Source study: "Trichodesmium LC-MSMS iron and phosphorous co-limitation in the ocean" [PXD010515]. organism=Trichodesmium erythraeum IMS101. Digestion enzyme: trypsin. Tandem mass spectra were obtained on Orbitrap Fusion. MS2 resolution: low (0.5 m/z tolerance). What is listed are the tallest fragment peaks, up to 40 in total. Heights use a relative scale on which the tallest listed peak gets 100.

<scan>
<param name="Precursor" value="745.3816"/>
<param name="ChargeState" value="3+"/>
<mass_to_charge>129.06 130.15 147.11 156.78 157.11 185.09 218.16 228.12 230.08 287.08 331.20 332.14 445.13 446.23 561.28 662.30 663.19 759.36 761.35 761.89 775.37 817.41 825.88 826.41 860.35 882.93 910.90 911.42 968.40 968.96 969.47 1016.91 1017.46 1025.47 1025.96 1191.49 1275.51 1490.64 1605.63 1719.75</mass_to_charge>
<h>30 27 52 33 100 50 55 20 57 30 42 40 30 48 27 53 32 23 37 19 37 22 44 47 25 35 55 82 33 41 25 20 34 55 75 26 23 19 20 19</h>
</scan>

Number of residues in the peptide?
20 residues long.

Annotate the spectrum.
147.11 y(1)
218.16 y(2)
331.20 y(3)
446.23 y(4)
561.28 y(5)
662.30 y(6)
775.37 y(7)
761.35 y(13)^2
826.41 y(14)^2
882.93 y(15)^2
911.42 y(16)^2
968.96 y(17)^2
1025.96 y(18)^2
185.09 b(2)
129.06 y(1)-H2O
157.11 a(2)
817.41 y(14)-NH3^2 or y(14)-H2O^2
1016.91 y(18)-NH3^2 or y(18)-H2O^2

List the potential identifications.
ALNDGLETFRDNLITDDLAK
Certainty: 0.99

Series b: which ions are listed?
b2.

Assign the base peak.
The peak at m/z 157.11 is a(2): the first 2 residues (AL), charge 1+, minus CO.

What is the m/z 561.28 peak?
It is y(5) at m/z 561.28: the last 5 residues (DDLAK), charge 1+.